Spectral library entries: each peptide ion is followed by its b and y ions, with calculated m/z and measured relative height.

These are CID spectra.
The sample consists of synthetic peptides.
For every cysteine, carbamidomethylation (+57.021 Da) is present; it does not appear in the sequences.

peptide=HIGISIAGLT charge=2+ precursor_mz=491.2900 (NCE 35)
233.150 1 y2
251.150 1 b2
290.171 1 y3
308.172 1 b3
311.190 1 b6++
346.708 1 b7++
361.208 3 y4
375.219 8 b8++
421.256 3 b4
431.761 100 b9++
474.292 1 y5
508.288 1 b5
561.324 2 y6
621.372 4 b6
674.408 1 y7
692.409 6 b7
731.430 1 y8
749.430 21 b8
844.514 1 y9
862.515 15 b9

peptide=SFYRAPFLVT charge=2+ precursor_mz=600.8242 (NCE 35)
219.134 4 y2
235.108 1 b2
313.158 1 b5++
332.218 1 y3
398.171 1 b3
402.242 1 y7++
435.219 1 b7++
479.286 1 y4
483.774 1 y8++
491.761 16 b8++
541.295 100 b9++
554.272 2 b4
557.308 1 y9++
576.339 4 y5
625.309 4 b5
647.376 1 y6
722.362 1 b6
803.477 1 y7
869.430 3 b7
966.541 3 y8
982.515 22 b8
1081.583 1 b9

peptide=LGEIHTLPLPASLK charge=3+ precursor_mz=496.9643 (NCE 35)
147.113 1 y1
171.113 5 b2
258.163 21 y5++
260.197 1 y2
275.653 1 b5++
300.155 3 b3
326.177 4 b6++
347.229 5 y3
363.231 80 y7++
382.719 53 b7++
413.239 1 b4
418.266 3 y4
419.773 2 y8++
431.245 28 b8++
470.297 1 y9++
487.787 38 b9++
515.319 83 y5
536.313 2 b10++
538.827 4 y10++
550.298 8 b5
571.832 1 b11++
595.369 11 y11++
615.348 1 b12++
628.403 5 y6
651.346 25 b6
659.890 20 y12++
688.401 84 y13++
725.456 100 y7
764.430 34 b7
838.540 1 y8
861.483 3 b8
939.587 1 y9
974.567 7 b9

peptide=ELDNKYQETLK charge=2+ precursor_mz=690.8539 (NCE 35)
243.134 2 b2
260.197 7 y2
300.653 1 b5++
358.161 5 b3
361.245 26 y3
391.208 1 y6++
446.214 1 b7++
455.256 7 y7++
472.204 8 b4
490.287 15 y4
512.277 79 y8++
561.259 14 b9++
569.791 57 y9++
600.299 11 b5
618.346 34 y5
626.333 51 y10++
763.362 15 b6
781.409 100 y6
891.421 9 b7
909.504 21 y7
1020.463 18 b8
1023.547 26 y8
1121.511 12 b9
1138.574 21 y9
1234.595 17 b10
1251.658 1 y10

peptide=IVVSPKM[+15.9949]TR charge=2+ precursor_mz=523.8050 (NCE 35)
175.119 15 y1
213.160 36 b2
276.152 4 y4++
276.167 4 y2
312.228 7 b3
324.679 25 y5++
368.195 46 y6++
386.225 19 b7++
399.260 9 b4
417.729 100 y7++
423.202 6 y3
467.263 40 y8++
496.313 18 b5
551.297 3 y4
624.408 2 b6
648.350 55 y5
735.382 55 y6
771.443 6 b7
834.450 63 y7
872.491 9 b8
933.519 1 y8

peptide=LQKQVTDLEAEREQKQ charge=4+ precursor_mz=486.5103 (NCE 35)
138.089 1 y2++
147.076 2 y1
202.119 1 y3++
230.129 1 y5+++
242.150 8 b2
249.655 1 b4++
273.144 1 y6+++
275.171 1 y2
296.823 1 y7+++
299.190 3 b5++
339.837 1 y8+++
344.690 2 y5++
349.713 6 b6++
370.245 1 b3
377.532 4 y9+++
407.227 7 b7++
409.212 2 y6++
415.874 2 y10+++
444.730 12 y7++
449.556 12 y11+++
463.769 2 b8++
471.256 3 b12+++
498.303 3 b4
509.252 19 y8++
514.270 3 b13+++
525.265 1 y13+++
528.290 2 b9++
532.273 1 y4
565.794 31 y9++
567.964 100 y14+++
597.372 4 b5
599.655 15 b15+++
610.650 13 y15+++
623.307 34 y10++
628.330 1 b11++
673.831 39 y11++
688.374 1 y5
698.420 2 b6
706.381 1 b12++
723.365 3 y12++
770.902 1 b13++
787.394 7 y13++
813.446 2 b7
817.416 1 y6
834.931 3 b14++
851.442 1 y14++
888.453 1 y7
898.979 1 b15++
926.531 1 b8
1017.496 1 y8
1055.573 1 b9
1130.580 1 y9

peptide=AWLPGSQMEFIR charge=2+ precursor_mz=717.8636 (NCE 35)
258.124 21 b2
288.203 1 y2
371.208 16 b3
412.210 1 y6++
435.271 3 y3
468.261 1 b4
484.237 1 y8++
525.282 1 b5
532.763 90 y9++
564.314 2 y4
589.305 46 y10++
612.314 2 b6
682.345 2 y11++
695.354 4 y5
740.373 1 b7
823.413 2 y6
871.413 2 b8
910.445 2 y7
967.467 4 y8
1000.456 3 b9
1064.519 100 y9
1147.524 1 b10
1177.603 5 y10
1260.608 3 b11

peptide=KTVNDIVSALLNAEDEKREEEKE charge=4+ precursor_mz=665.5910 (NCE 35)
203.103 1 y3++
222.134 1 b4++
230.150 1 b2
267.624 1 y4++
276.155 1 y2
279.648 1 b5++
316.498 1 y7+++
329.218 1 b3
332.145 1 y5++
336.190 2 b6++
359.512 1 y8+++
385.724 2 b7++
405.198 2 y3
410.196 1 y6++
429.240 3 b8++
443.261 1 b4
464.759 4 b9++
474.243 4 y7++
521.301 5 b10++
538.765 6 y8++
540.257 11 y13+++
558.288 13 b5
577.951 19 y14+++
596.278 4 y9++
601.630 8 y15+++
614.327 1 b17+++
630.641 9 y16+++
634.864 1 b12++
663.283 1 y5
663.664 1 y17+++
666.360 1 b18+++
670.383 1 b13++
671.372 20 b6
696.318 19 y11++
701.359 2 y18+++
709.374 1 b19+++
739.701 1 y19+++
752.389 4 b20+++
753.339 96 y12++
770.441 14 b7
777.715 3 y20+++
792.417 3 b15++
795.403 4 b21+++
809.881 95 y13++
819.384 1 y6
838.101 19 b22+++
844.421 9 y22+++
856.939 1 b16++
857.473 9 b8
866.423 49 y14++
901.942 27 y15++
920.986 1 b17++
928.510 20 b9
945.458 100 y16++
947.479 4 y7
994.992 35 y17++
1041.594 11 b10
1051.534 2 y18++
1063.558 1 b19++
1076.522 1 y8
1109.048 2 y19++
1128.079 1 b20++
1154.678 1 b11
1166.069 7 y20++
1191.549 1 y9
1192.601 1 b21++
1215.603 1 y21++
1256.648 1 b22++
1268.721 1 b12
1320.591 1 y10
1339.758 1 b13
1391.629 1 y11
1468.801 1 b14
1505.671 1 y12
1583.828 1 b15
1618.755 1 y13
1712.870 1 b16

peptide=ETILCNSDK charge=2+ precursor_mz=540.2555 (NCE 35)
231.098 3 b2
232.111 1 y4++
262.140 6 y2
312.126 1 y5++
344.182 6 b3
349.172 10 y3
368.668 7 y6++
425.210 15 y7++
457.266 6 b4
463.215 41 y4
475.734 4 y8++
617.296 2 b5
623.245 100 y5
731.339 1 b6
736.329 51 y6
818.371 4 b7
849.413 12 y7
933.398 4 b8
950.461 1 y8

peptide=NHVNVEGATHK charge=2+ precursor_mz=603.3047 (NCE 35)
252.109 49 b2
257.143 15 y5++
284.172 19 y2
347.169 2 b6++
351.178 38 b3
371.198 6 y7++
375.680 1 b7++
385.219 7 y3
411.199 3 b8++
428.220 3 y8++
456.257 6 y4
465.220 10 b4
477.754 6 y9++
513.278 26 y5
530.252 25 b10++
546.283 73 y10++
564.289 30 b5
642.321 24 y6
693.331 18 b6
741.389 17 y7
750.353 4 b7
821.390 13 b8
855.432 86 y8
922.438 11 b9
954.500 100 y9
1059.497 16 b10
1091.559 1 y10